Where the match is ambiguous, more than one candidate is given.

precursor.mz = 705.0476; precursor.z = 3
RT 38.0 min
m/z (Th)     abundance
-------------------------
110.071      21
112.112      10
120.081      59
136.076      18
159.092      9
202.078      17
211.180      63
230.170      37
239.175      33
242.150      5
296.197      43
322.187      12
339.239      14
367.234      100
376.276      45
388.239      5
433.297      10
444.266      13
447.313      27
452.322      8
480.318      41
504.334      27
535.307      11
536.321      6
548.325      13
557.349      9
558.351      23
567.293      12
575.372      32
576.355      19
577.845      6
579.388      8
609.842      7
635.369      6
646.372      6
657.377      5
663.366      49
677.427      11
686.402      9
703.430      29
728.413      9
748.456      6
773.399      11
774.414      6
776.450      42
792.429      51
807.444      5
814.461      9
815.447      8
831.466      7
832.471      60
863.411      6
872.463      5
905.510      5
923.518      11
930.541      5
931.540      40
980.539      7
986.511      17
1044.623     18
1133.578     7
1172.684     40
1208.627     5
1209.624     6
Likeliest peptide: [+229.1629]-ASFQIFGNNISEEAK[+229.1629] (prob. 99%)
Mods: a TMT 6/10/11-plex tag on the N-terminus and a TMT 6/10/11-plex tag on K15
Intensity explained: 31%
Protein: 3'-phosphate/5'-hydroxy nucleic acid ligase (EG352_13880, A0AAD1DWZ7)
Position in protein: 84-98
Measured neutral mass: 2112.121 Da
Labelled peaks:
* 120.08 = imm. F
* 230.17 = whole tag
* 376.28 = y1
* 388.24 = b2
* 447.31 = y2
* 535.31 = b3
* 576.36 = y3
* 635.37 = a4
* 663.37 = b4
* 748.46 = a5
* 774.41 = y5-18
* 776.45 = b5
* 792.43 = y5
* 905.51 = y6
* 923.52 = b6
* 980.54 = b7
* 1208.63 = b9
* 1209.62 = b9+i

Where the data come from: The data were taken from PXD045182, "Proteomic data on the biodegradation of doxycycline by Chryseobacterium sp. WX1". The sample under study is from Chryseobacterium sp. P567. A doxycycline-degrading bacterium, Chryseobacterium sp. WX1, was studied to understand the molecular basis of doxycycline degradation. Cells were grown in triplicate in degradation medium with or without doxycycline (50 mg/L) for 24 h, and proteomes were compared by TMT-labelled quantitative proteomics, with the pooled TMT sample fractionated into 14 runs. The sample: strain: WX1; material: cells; time: 24 h; medium: doxycycline degradation medium. Peptides were produced with trypsin as the protease. Acquisition details: instrument Orbitrap Exploris 480, fragmentation HCD.